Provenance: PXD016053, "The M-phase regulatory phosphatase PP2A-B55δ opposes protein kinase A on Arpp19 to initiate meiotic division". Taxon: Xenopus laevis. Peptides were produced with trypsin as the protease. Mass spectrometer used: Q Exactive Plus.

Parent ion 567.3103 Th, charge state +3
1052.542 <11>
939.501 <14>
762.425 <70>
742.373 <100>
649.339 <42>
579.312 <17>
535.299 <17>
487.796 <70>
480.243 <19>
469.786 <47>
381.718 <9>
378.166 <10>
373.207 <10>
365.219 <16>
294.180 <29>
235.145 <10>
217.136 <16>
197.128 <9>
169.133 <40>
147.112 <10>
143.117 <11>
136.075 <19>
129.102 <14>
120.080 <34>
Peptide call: LGINHINPVYVDAFK
ID confidence: very strong, 99%
Modified residues: none; Chemical formula: C80H122N20O21; Monoisotopic mass: 1698.9093 Da; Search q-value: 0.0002; Neutral mass: 1698.909 Da
Annotation:
m/z 147.112: y1 +K
m/z 294.180: y2 +F
m/z 365.219: y3 +A
m/z 480.243: y4 +D
m/z 579.312: y5 +V
m/z 742.373: y6 +Y
m/z 1052.542: y9 +NPV
m/z 535.299: b5
m/z 762.425: b7 +IN
m/z 381.718: b7++
m/z 129.102: y1-H2O
m/z 373.207: b7-NH3++
m/z 143.117: a2
m/z 169.133: internal PV-CO
m/z 197.128: internal PV
m/z 378.166: internal YVD
m/z 120.080: imm(F)
m/z 136.075: imm(Y)